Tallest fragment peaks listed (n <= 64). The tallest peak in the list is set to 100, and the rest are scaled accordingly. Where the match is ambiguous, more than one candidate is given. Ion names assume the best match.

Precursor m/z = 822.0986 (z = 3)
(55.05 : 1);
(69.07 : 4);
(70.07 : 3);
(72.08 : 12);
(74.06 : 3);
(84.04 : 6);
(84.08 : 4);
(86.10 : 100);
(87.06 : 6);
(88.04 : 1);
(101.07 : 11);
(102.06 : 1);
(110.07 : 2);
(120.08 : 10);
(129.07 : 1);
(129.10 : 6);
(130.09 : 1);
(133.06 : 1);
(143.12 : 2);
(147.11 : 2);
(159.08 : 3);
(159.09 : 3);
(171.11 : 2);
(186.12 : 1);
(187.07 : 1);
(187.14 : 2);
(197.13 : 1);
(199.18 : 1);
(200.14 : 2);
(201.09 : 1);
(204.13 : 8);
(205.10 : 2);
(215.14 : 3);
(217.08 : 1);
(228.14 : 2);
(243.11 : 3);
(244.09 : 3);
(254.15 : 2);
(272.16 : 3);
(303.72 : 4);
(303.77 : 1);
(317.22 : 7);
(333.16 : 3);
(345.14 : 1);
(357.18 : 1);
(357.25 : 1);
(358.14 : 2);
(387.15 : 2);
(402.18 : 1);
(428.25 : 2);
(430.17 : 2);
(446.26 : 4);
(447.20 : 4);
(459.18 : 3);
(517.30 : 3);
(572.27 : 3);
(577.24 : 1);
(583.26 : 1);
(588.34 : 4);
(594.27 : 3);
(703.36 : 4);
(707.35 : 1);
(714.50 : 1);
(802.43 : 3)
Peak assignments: 72.08 Imm-V, 74.06 y1^2, 84.04 Imm-E-H2O, 84.08 Imm-K-NH3, 86.10 Imm-L/I, 87.06 Imm-N, 88.04 Imm-D, 101.07 Imm-Q, 102.06 Imm-E, 120.08 Imm-F, 129.10 y1-H2O, 130.09 y1-NH3, 143.12 internal GI-CO, 147.11 y1, 159.08 internal TG, 171.11 internal GI, 186.12 y2-H2O, 187.07 internal DA, 187.14 internal LT-CO, 197.13 internal LT-H2O, 200.14 internal NI-CO, 201.09 internal AE, 204.13 y2, 205.10 b2, 215.14 internal LT, 217.08 internal TD, 228.14 internal NI, 243.11 internal QN, 244.09 internal DQ, 254.15 internal LTG-H2O, 272.16 internal LTG, 317.22 y3, 333.16 b3, 345.14 internal TDQ, 357.18 internal VDAA, 358.14 internal DQN, 387.15 internal DAAE, 428.25 y4-H2O, 430.17 b4-NH3, 446.26 y4, 447.20 b4, 459.18 internal TDQN, 517.30 y5, 577.24 b5-NH3, 588.34 y6, 594.27 b5, 703.36 y7, 707.35 b6, 802.43 y8
Sequences that fit:
* FGQNFLTDQNILTGIVDAAELGK (prob. 0.99)
PTMs: none; Chemical formula: C110H174N28O36; Calculated mass: 2463.2646 Da; Precursor mass error: +3.8 ppm; Matched intensity: 90%; Bond coverage: 13 of 22; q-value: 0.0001; Protein match: Ribosomal RNA small subunit methyltransferase A (ksgA, A0A3F3HDX8); Residues: 28-50; Taxon: Fructobacillus tropaeoli; Residues the ladder does not order: F1-G2, T7-I15

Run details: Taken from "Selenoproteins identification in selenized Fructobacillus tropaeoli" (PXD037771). The sample under study is from Fructobacillus tropaeoli. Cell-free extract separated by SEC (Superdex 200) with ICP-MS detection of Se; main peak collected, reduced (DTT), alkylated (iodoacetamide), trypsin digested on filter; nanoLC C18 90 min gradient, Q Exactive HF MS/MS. The sample: strain: CRL 2034; material: cell-free extract; medium: MRSf; time: 24 h growth; extract: size-exclusion chromatography selenium peak fraction, trypsin digest. Enzymatic digestion was performed using trypsin. The instrument in this experiment was Q Exactive HF; ions were fragmented by HCD.